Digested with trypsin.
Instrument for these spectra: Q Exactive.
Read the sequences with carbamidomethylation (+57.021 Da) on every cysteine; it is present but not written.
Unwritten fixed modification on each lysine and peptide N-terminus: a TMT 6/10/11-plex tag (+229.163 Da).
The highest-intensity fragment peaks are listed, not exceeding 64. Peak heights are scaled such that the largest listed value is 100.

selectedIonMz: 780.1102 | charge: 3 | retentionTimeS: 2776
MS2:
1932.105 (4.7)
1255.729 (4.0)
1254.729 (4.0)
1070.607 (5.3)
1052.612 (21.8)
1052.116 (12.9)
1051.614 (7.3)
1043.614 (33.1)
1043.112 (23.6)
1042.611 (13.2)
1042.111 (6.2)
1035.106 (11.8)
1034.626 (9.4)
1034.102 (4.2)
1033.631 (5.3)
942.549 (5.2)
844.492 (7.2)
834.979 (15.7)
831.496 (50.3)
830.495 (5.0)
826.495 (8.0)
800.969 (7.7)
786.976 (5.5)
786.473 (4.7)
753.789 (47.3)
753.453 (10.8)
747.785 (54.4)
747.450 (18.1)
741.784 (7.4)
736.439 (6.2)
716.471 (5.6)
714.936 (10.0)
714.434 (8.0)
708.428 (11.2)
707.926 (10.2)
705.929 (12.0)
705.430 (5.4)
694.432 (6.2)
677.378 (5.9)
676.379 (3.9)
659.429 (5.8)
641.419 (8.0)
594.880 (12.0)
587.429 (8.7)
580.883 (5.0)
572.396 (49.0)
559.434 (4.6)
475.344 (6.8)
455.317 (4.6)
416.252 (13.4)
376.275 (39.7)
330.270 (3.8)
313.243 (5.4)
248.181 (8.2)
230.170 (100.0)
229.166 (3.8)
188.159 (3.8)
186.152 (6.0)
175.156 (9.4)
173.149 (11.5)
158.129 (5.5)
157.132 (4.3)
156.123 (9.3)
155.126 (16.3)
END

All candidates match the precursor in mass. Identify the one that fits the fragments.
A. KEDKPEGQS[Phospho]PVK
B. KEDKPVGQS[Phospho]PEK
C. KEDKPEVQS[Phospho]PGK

KEDKPEGQS[Phospho]PVK, labeled A. A count of matched b and y ions gives 10 for A, 6 for B and 7 for C.

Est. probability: 0.99
Ions assigned: y1 376.275 | y2 475.344 | y3 572.396 | b1 587.429 | b2 716.471 | b3 831.496 | b3^2+ 416.252 | b4^2+ 594.880 | b6^2+ 707.926 | b7^2+ 736.439 | y4-H3PO4 641.419 | y6-H3PO4 826.495 | y9-H3PO4^2+ 705.430 | b9-H3PO4^2+ 834.979 | a1 559.434 | p-H3PO4^3+ 747.450 | intact tag 230.170 | b6^2+ 13C 708.428